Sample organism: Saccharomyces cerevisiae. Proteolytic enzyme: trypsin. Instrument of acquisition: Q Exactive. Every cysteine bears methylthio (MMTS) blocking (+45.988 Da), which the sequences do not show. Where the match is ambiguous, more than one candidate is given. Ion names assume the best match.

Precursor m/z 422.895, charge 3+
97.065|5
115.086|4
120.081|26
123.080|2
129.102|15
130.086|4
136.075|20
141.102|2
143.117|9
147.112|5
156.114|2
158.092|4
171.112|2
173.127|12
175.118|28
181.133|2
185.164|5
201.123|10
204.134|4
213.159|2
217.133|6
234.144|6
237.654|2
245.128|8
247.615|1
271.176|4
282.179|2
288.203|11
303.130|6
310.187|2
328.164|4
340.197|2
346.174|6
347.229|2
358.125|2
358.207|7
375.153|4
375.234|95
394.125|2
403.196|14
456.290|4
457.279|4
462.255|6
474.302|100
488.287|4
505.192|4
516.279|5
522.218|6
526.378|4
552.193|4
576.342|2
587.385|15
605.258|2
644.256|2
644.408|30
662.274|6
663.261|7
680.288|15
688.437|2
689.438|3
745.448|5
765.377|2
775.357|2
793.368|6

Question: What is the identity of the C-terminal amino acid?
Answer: Arginine, R.

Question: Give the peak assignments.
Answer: 175.118 y1+ +R; 288.203 y2+ +I; 375.234 y3+ +S; 474.302 y4+ +V; 237.654 y4++; 587.385 y5+ +L; 644.408 y6+ +G; 745.448 y7+ +T; 375.153 b3+ +KCP; 522.218 b4+ +F; 680.288 b6+ +TG; 793.368 b7+ +L; 158.092 y1-NH3+; 271.176 y2-NH3+; 358.207 y3-NH3+; 456.290 y4-H2O+; 457.279 y4-NH3+; 358.125 b3-NH3+; 505.192 b4-NH3+; 605.258 b5-H2O+; 303.130 b5-H2O++; 662.274 b6-H2O+; 663.261 b6-NH3+; 775.357 b7-H2O+; 765.377 a7+; 143.117 GL-CO internal; 171.112 GL internal; 173.127 SI-CO internal; 185.164 LV-CO internal; 201.123 SI internal; 213.159 LV internal; 217.133 PF-CO internal; 245.128 PF internal; 328.164 PFT-H2O internal; 346.174 PFT internal; 394.125 CPF internal; 403.196 PFTG internal; 516.279 PFTGL internal; 120.081 imm(F)

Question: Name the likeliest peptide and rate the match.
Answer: KCPFTGLVSIR
P(correct): 99%
Other candidates: nothing close

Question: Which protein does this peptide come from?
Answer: Small ribosomal subunit protein uS17A (RPS11A, P0CX47), residues 57 to 67.

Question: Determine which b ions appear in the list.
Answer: b3, b4, b6 and b7.